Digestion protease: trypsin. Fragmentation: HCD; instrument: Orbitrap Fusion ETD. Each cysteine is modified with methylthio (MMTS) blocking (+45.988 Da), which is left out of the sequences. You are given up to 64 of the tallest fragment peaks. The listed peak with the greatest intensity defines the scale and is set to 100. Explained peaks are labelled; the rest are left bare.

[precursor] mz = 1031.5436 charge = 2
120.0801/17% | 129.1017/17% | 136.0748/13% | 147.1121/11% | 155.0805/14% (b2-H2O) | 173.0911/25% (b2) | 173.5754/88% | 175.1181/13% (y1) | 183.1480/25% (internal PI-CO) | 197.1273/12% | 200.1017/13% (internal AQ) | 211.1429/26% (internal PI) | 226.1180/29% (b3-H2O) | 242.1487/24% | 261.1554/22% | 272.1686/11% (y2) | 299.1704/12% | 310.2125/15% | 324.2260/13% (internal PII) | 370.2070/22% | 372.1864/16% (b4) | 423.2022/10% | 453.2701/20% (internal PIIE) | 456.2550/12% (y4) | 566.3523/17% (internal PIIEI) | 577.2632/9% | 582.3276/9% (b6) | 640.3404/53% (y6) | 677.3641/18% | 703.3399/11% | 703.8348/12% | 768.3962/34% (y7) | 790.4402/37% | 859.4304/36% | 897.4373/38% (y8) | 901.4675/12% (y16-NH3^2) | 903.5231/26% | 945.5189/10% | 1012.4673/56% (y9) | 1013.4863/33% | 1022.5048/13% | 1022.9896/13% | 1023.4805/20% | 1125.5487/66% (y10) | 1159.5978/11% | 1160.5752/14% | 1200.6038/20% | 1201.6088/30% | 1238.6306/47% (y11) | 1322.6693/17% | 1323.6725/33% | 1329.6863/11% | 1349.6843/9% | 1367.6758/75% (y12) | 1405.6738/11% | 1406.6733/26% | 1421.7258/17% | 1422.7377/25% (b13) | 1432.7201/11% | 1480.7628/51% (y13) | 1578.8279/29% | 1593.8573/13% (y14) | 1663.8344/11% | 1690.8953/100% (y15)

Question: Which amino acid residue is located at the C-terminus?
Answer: R (arginine).

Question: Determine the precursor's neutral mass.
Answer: It is 2061.073 Da, since (m/z − 1.00728) × 2 gives that value.

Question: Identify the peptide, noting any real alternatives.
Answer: ATAQPIIEILDEQPSPSPR (confidence 0.99)

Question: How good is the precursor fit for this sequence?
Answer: The calculated m/z is 1031.5444, so the error is -0.8 ppm.